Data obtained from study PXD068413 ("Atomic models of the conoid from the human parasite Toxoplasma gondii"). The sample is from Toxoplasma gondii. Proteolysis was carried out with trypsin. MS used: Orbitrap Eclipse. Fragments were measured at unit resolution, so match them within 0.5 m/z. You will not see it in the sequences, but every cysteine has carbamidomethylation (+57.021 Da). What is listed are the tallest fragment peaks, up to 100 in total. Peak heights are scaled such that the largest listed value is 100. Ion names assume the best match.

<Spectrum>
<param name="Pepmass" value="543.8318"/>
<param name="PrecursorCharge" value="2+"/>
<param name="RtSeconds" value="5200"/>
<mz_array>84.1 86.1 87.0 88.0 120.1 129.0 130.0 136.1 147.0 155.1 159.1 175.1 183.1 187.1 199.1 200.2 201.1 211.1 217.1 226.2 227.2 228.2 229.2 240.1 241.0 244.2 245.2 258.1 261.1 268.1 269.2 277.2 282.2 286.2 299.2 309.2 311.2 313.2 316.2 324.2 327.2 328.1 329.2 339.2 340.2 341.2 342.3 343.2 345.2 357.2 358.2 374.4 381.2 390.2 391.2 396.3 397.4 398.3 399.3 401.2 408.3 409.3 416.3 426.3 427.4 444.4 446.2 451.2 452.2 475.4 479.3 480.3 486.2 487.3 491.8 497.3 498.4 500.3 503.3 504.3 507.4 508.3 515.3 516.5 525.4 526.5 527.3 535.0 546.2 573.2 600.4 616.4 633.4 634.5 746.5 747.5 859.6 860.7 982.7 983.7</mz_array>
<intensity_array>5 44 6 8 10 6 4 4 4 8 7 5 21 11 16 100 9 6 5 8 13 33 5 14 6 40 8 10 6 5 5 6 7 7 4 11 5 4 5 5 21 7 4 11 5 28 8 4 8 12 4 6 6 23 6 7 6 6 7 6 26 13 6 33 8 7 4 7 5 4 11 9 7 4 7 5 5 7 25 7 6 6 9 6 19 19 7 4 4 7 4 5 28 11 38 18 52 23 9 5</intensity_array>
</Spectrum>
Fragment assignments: [(244.2, "y2"), (357.2, "y3"), (633.4, "y5"), (746.5, "y6"), (859.6, "y7"), (228.2, "b2"), (341.2, "b3"), (226.2, "y2-H2O"), (227.2, "y2-NH3"), (339.2, "y3-H2O"), (616.4, "y5-NH3"), (211.1, "b2-NH3"), (324.2, "b3-NH3"), (200.2, "a2"), (313.2, "a3"), (86.1, "imm L/I"), (120.1, "imm F"), (358.2, "y3 13C"), (634.5, "y5 13C"), (747.5, "y6 13C"), (860.7, "y7 13C")]
Possible sequences:
  NLLIFELPK - 99%
Chemical formula: C53H87N11O13; Theoretical neutral mass: 1085.6485 Da; Precursor error: +0.5 ppm; Backbone bonds with an ion: 5 of 8; Protein match: DNA-directed RNA polymerase subunit beta (rpoB, Q9MTD3); Location: 99-107; Neutral mass: 1085.649 Da; Stretches of unproven order: N1-L2, F5-E6, P8-K9